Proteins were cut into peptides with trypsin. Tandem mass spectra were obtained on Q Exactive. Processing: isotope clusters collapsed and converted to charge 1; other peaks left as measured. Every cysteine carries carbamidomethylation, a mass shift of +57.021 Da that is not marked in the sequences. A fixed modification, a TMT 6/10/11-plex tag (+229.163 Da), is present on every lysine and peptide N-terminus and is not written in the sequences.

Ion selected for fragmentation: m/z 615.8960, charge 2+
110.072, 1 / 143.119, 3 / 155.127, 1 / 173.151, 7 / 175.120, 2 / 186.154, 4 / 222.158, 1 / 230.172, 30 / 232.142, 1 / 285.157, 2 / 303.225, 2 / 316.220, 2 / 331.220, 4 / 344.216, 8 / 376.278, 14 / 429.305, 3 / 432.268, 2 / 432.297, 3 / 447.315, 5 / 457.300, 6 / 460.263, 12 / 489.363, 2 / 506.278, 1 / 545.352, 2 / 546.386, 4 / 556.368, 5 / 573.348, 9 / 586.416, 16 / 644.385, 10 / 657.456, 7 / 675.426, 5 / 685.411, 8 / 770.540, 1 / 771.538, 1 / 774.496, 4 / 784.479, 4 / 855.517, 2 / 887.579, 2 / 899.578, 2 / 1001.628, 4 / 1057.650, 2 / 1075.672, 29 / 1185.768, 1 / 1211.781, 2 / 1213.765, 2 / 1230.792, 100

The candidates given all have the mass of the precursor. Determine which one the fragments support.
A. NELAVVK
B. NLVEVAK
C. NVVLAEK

Answer: B

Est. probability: 0.99
Fragment matches: 230.172 (whole tag) | 316.220 (a1) | 344.216 (b1) | 376.278 (y1) | 429.305 (a2) | 447.315 (y2) | 457.300 (b2) | 546.386 (y3) | 556.368 (b3) | 675.426 (y4) | 685.411 (b4) | 774.496 (y5) | 784.479 (b5) | 855.517 (b6) | 887.579 (y6) | 1230.792 (prec)